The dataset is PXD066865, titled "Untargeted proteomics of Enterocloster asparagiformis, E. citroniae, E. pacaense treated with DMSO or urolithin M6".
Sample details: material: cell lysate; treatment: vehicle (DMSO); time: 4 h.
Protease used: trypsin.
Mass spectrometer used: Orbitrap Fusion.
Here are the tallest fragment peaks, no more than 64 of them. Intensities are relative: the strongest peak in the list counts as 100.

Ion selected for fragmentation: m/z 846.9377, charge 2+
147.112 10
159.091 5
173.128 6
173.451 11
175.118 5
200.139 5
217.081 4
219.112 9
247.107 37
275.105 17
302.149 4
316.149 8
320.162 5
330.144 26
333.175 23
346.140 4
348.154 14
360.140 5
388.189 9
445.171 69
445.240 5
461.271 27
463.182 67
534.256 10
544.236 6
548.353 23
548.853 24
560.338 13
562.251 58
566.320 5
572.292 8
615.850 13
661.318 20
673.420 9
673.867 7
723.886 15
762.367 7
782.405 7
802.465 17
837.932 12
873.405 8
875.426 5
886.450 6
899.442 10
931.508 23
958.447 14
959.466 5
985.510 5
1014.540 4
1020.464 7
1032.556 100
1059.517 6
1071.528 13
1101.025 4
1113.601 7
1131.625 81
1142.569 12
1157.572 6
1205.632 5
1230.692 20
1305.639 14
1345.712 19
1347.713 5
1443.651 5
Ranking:
* [+27.9949]-AFTDVVTEELVKGEK | 85%
Modified residues: formylation on the N-terminus; Share of listed intensity explained: 73%; Backbone bonds with an ion: 12 of 14; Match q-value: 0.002; From protein: DNA-binding protein HU (hup, C0DBJ4); Organism: [Clostridium] asparagiforme
Annotation: y1 (147.11), TD internal (217.08), a2 (219.11), b2 (247.11), y3-NH3 (316.15), a3 (320.16), b3-H2O (330.14), y3 (333.18), b3 (348.15), TEE internal (360.14), b4-H2O (445.17), y4 (461.27), b4 (463.18), a5 (534.26), b5-H2O (544.24), y5 (560.34), b5 (562.25), y10 2+ (566.32), y11 2+ (615.85), b6 (661.32), y6 (673.42), y13 2+ (723.89), b7 (762.37), y7 (802.47), parent-H2O 2+ (837.93), b8-H2O (873.41), y8 (931.51), y9-H2O (1014.54), y9 (1032.56), y10 (1131.63), y11 (1230.69), y12 (1345.71)